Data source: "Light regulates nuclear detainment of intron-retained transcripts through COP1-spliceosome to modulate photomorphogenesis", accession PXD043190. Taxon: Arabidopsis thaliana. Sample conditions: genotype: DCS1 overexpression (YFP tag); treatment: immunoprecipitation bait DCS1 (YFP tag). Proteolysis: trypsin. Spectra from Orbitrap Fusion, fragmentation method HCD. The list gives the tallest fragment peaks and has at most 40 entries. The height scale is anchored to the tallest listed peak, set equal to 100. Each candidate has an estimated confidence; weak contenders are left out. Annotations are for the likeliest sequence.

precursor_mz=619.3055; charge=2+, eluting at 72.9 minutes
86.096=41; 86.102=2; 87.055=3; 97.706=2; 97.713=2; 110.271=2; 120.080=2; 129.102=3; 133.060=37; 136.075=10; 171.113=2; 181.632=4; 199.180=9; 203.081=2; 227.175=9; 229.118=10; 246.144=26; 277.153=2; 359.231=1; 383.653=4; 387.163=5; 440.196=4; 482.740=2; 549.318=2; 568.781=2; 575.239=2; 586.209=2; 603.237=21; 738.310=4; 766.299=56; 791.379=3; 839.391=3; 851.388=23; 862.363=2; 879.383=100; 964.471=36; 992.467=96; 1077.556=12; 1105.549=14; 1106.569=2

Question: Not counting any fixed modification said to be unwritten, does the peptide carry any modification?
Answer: None to report.

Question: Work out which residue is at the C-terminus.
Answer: Asparagine, N.

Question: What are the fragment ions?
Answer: 133.060 y1; 246.144 y2; 359.231 y3; 387.163 b3; 603.237 b5; 766.299 b6; 383.653 b6^2; 879.383 b7; 440.196 b7^2; 992.467 b8; 1105.549 b9; 229.118 y2-17; 586.209 b5-17; 862.363 b7-17; 575.239 a5; 851.388 a7; 964.471 a8; 1077.556 a9; 199.180 internal-LL-28; 227.175 internal-LL; 277.153 internal-YL; 86.096 imm L/I; 87.055 imm N; 136.075 imm Y

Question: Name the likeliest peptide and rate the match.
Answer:
1. RDDSEYLLLN - almost certain, 99%

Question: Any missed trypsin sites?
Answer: 1, after R1.